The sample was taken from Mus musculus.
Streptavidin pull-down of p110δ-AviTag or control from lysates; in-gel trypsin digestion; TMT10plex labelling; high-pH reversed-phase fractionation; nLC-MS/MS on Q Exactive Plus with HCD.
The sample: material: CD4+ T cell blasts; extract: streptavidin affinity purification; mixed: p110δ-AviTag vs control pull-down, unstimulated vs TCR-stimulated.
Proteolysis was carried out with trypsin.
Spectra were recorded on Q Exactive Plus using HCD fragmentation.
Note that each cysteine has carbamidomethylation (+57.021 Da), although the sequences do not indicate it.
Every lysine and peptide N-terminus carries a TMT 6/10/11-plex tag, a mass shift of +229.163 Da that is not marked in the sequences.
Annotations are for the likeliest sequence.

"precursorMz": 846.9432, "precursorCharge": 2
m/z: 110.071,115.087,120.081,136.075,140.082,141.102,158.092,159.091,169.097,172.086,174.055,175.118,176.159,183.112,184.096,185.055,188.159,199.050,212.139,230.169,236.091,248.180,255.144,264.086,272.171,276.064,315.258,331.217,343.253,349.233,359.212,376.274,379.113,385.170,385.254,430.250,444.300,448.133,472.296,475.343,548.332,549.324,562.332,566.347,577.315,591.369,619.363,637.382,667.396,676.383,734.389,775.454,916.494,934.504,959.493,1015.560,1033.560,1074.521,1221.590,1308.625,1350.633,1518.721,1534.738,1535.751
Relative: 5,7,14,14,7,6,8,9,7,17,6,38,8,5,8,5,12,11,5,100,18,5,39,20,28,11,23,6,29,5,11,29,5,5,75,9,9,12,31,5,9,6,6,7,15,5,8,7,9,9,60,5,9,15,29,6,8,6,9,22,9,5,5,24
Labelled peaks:
F immonium 120.081
y1-NH3 158.092
y1 175.118
cleaved tag 230.169
y2-NH3 255.144
y2 272.171
int. CD 276.064
a1 315.258
b1 343.253
y3 385.254
a2 444.300
b2 472.296
a3 591.369
b3 619.363
b4 734.389
b6-H2O 916.494
b6 934.504
y8 959.493
b7-H2O 1015.560
y9 1074.521
y10 1221.590
b9 1308.625
y11 1350.633
Shortlist: {"LEFDISVCDLPR": 0.99}
Matched intensity: 61%
Cleavages seen: 8 of 11
Neutral mass: 1691.872 Da
Order not shown by the fragments: I5-S6, V7-D9